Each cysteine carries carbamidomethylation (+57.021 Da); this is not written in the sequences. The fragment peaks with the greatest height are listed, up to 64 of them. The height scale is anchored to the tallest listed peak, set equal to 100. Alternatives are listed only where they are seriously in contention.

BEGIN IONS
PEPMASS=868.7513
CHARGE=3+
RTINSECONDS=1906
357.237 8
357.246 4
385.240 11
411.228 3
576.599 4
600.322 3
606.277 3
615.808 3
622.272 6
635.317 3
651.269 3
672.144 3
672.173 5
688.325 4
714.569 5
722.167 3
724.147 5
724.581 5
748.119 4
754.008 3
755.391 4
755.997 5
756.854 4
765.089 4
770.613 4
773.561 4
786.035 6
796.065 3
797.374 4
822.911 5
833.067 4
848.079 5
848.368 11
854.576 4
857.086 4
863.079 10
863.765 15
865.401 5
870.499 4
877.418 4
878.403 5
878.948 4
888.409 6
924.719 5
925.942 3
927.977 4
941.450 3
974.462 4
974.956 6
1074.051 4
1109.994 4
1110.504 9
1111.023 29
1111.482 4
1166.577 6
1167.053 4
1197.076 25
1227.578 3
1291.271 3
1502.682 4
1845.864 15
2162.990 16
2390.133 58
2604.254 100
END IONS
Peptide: TIGLGDTTGLYHGTQQINQGQMDR - good, 90%
Molecular formula: C108H174N34O39S; Mass error: -3.0 ppm; Matched intensity: 48%; From protein: Cobaltochelatase subunit CobS (CCNA_03115, A0A0H3CCB1); Residues: 194-217; Species: Caulobacter vibrioides; Order taken from the database: T1-I2, D6-T8, G9-Y11, G13-I17, N18-R24
Fragment assignments: [(385.240, "b(4)"), (688.325, "y(12)++"), (756.854, "y(13)++"), (797.374, "y(22)+++"), (848.368, "y(7)"), (863.079, "prec-NH3+++"), (878.948, "b(17)++"), (1110.504, "y(20)++"), (1167.053, "y(21)++"), (1845.864, "y(16)"), (2162.990, "y(19)"), (2390.133, "y(22)"), (2604.254, "prec")]

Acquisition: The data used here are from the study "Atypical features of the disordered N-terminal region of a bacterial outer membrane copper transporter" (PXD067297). This one is from Caulobacter vibrioides NA1000. The sample: strain: NA1000; medium: PYE. Protease: trypsin. Instrument | timsTOF Pro.